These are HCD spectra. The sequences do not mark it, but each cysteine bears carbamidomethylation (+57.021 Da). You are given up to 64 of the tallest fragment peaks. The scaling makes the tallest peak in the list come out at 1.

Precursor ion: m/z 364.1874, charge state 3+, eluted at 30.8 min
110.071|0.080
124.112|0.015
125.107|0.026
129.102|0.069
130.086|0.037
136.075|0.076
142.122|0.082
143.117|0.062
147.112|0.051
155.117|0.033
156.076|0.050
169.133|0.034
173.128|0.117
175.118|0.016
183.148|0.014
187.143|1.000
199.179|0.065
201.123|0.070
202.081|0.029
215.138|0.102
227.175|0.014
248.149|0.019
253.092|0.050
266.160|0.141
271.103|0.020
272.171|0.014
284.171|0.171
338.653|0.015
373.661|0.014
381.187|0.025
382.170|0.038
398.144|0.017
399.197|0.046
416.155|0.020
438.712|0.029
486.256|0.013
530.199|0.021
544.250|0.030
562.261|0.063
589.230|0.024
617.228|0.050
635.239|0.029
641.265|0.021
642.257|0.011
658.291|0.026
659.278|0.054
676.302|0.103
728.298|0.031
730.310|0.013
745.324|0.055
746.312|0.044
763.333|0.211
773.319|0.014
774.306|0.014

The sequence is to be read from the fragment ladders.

Precursor (3+) at m/z 364.1874: neutral mass 1089.540 Da.

With water plus a proton (19.018) as the starting point, the y ladder from the C-terminus reads:
y1 147.112: +128.094 = K
y2 284.171: +137.059 = H
y3 399.197: +115.026 = D
y4 562.261: +163.064 = Y
y5 676.302: +114.041 = N
y6 763.333: +87.031 = S
End of the y ladder to MH+: 327.21 = a stretch of undetermined residues

Putting the steps together: (327.21 Da)SNYDHK. This is not a full sequence.

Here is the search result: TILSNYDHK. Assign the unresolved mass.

327.21 = TIL (calculated 327.216)
The whole peptide comes to 1089.545 Da, against 1089.540 measured.

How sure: 99%
Fragment ions: imm. H = 110.071, y_1-18 = 129.102, y_1-17 = 130.086, imm. Y = 136.075, y_1 = 147.112, LS-28 internal = 173.128, a_2 = 187.143, IL-28 internal = 199.179, LS internal = 201.123, SN internal = 202.081, b_2 = 215.138, IL internal = 227.175, DH internal = 253.092, y_2-18 = 266.160, y_2 = 284.171, y_5^2 = 338.653, y_6-17^2 = 373.661, y_3-18 = 381.187, y_6^2 = 382.170, y_3 = 399.197, YDH internal = 416.155, y_7^2 = 438.712, NYDH internal = 530.199, y_4-18 = 544.250, y_4 = 562.261, y_5-18 = 658.291, y_5-17 = 659.278, y_5 = 676.302, y_6-18 = 745.324, y_6-17 = 746.312, y_6 = 763.333